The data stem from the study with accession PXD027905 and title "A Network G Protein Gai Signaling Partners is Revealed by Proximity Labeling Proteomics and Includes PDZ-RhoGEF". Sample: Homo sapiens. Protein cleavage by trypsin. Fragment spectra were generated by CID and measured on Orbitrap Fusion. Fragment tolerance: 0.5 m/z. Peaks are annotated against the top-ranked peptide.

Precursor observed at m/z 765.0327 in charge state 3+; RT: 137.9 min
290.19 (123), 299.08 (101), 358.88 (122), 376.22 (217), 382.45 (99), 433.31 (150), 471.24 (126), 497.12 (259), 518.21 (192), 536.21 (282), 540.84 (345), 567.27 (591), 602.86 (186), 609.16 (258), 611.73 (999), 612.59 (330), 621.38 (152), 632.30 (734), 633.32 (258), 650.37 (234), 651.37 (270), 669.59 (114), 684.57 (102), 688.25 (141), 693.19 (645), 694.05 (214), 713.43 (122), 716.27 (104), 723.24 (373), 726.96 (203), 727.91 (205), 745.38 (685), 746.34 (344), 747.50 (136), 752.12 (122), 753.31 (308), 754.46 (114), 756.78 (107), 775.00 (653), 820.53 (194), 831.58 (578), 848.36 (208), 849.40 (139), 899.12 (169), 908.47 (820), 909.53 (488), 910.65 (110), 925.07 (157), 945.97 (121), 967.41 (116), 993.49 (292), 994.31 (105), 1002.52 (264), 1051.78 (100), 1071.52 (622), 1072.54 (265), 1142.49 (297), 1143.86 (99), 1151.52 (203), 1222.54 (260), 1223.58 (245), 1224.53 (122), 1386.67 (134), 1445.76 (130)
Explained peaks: y2 +DR at 290.19, y4 +DL at 518.21, y5 +N at 632.30, y6 +L at 745.38, y7 +Y at 908.47, y8 +Y at 1071.52, y8^2+ at 536.21, y9 +A at 1142.49, b3 +[TMT6plex]-EYQ at 650.37, b6 +LN[Deamidated]D at 993.49, b7^2+ +S at 540.84, b8 +A at 1151.52, b9 +A at 1222.54, b9^2+ at 611.73, b10^2+ +Y at 693.19, b11^2+ +Y at 775.00, b12^2+ +L at 831.58, b14^2+ +ND at 945.97, b15^2+ +L at 1002.52, b8-H2O^2+ at 567.27, b9-H2O^2+ at 602.86, y6 13C at 746.34, y7 13C at 909.53, b6 13C at 994.31, y8 13C at 1072.54, b9 13C at 1223.58
Proposed peptides:
1. [TMT6plex]-EYQLN[Deamidated]DSAAYYLNDLDR (0.85)
2. [TMT6plex]-EYQ[Deamidated]LNDSAAYYLNDLDR (0.10)
The site of the modification is ambiguous.
Mods: a TMT 6/10/11-plex tag on the N-terminus and deamidation on N5
Chemical formula: C98[13C]4H150N23[15N]O36
Error: +0.6 ppm
Bond coverage: 11 of 16
Observed mass: 2292.076 Da